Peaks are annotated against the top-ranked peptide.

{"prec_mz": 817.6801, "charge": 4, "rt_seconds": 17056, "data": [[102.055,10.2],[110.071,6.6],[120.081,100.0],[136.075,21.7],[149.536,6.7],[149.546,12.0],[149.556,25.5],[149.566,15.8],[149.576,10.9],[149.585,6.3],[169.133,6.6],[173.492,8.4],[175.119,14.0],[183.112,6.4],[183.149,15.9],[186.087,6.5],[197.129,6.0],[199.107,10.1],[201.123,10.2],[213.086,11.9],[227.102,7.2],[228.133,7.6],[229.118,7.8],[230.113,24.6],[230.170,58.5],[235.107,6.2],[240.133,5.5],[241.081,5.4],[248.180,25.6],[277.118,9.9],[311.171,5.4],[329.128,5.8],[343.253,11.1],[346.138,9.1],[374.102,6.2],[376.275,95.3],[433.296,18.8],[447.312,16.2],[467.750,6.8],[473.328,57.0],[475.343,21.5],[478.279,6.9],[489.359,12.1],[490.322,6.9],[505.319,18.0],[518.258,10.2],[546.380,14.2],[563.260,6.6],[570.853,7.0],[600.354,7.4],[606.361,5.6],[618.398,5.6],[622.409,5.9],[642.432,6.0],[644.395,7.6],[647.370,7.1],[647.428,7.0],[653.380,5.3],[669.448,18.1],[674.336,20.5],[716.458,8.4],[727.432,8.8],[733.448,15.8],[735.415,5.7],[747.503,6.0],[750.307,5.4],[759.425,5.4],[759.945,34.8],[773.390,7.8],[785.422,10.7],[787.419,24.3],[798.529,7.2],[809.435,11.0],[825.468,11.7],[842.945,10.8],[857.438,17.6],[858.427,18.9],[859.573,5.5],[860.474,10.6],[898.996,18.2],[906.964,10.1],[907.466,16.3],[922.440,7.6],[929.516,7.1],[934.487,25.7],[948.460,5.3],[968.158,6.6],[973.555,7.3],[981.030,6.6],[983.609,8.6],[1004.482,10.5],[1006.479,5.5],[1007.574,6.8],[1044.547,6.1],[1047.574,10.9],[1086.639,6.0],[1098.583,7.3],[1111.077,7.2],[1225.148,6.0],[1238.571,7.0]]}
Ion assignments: 376.275 y1 | 475.343 y2 | 759.945 y12++ | 825.468 y13++ | 898.996 y14++ | 1111.077 y17++ | 674.336 b4 | 787.419 b5 | 934.487 b6 | 1047.574 b7 | 759.425 a5 | 240.133 int. PAA | 102.055 E immonium | 120.081 F immonium | 136.075 Y immonium | 230.170 intact tag
Rank 1: [+229.1629]-TPMDIFIC[+57.0215]TYFMPAAPRPELPDVK[+229.1629] - 0.90
Elemental formula: C145[13C]8H237N31[15N]2O39S3 | Monoisotopic mass: 3266.6948 Da | Share of listed intensity explained: 36% | Bond coverage: 9 of 23 | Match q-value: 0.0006 | Precursor neutral mass: 3266.691 Da

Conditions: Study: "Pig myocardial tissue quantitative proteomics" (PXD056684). Sample from Sus scrofa domesticus. The sample: strain: Large White; material: myocardial tissue. Enzymatic digestion was performed using trypsin. Acquisition details: instrument Orbitrap Fusion, fragmentation HCD.